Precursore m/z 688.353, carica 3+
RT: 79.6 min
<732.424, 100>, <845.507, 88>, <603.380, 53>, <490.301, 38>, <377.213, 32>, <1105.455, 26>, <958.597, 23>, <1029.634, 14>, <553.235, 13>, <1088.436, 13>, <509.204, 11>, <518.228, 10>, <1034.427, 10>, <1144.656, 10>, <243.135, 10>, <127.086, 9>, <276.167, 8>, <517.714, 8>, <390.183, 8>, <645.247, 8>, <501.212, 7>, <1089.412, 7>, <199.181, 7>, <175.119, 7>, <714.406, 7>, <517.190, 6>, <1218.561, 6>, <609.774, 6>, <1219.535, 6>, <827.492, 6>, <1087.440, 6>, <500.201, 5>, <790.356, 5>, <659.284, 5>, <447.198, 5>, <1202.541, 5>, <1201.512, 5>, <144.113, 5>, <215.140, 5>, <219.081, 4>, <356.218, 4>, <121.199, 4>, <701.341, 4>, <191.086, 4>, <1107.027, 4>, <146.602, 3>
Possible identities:
* SMK(carb)GAGTNEDALIEILTTR (tentative)
* (carb)-SMKGAGTNEDALIEILTTR (speculative)
From protein: Annexin A3 (ANXA3, P12429); Protein positions: 102-120; Organism: Homo sapiens; Neutral mass: 2062.037 Da
Explained peaks, taking the likeliest candidate: 175.119 (y1) | 191.086 (a2) | 215.140 (internal LT) | 219.081 (b2) | 243.135 (internal IE) | 276.167 (y2) | 356.218 (internal LIE) | 377.213 (y3) | 390.183 (b3) | 447.198 (b4) | 490.301 (y4) | 501.212 (b5-NH3) | 509.204 (b10-NH3++) | 517.714 (b10++) | 553.235 (b11++) | 603.380 (y5) | 609.774 (b12++) | 659.284 (b7-NH3) | 714.406 (y6-H2O) | 732.424 (y6) | 790.356 (b8) | 827.492 (y7-H2O) | 845.507 (y7) | 958.597 (y8) | 1029.634 (y9) | 1034.427 (b10) | 1087.440 (b11-H2O) | 1088.436 (b11-NH3) | 1105.455 (b11) | 1144.656 (y10) | 1201.512 (b12-NH3) | 1218.561 (b12)

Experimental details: The specimen is from Homo sapiens. Sample details: material: colon biopsy tissue; clinical group: severe ulcerative colitis; treatment: none (no infliximab history). For digestion, trypsin was used. The mass spectrometer used was Orbitrap Exploris 480, with HCD as the fragmentation method.